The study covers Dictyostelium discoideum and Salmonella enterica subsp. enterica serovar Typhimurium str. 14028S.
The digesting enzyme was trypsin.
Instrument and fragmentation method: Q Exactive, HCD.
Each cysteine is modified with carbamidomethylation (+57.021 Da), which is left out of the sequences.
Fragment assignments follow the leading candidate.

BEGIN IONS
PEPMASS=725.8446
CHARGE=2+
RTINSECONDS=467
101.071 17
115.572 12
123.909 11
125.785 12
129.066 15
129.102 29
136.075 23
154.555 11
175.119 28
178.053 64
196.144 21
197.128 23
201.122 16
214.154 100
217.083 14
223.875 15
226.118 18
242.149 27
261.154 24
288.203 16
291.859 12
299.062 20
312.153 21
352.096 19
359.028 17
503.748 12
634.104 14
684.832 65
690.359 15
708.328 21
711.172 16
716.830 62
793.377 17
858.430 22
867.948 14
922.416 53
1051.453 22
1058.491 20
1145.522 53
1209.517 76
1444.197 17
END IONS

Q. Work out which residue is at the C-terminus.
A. It is arginine (R).

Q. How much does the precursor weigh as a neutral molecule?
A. Take the m/z, subtract 1.00728, multiply what remains by 2, and you get 1449.675 Da.

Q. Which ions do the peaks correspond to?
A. y(1) +R = 175.119 | y(2) +L = 288.203 | y(6) = 793.377 | y(7) +E = 922.416 | y(8) +E = 1051.453 | y(10) +SA = 1209.517 | b(2) +QI = 242.149 | y(9)-CH4SO = 1058.491 | y(10)-CH4SO = 1145.522 | b(3)-NH3 = 312.153 | a(1) = 101.071 | a(2) = 214.154 | precursor-H2O++ = 716.830 | IS internal = 201.122

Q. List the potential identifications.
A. QISAEEQM[+15.9949]ETLR [0.99]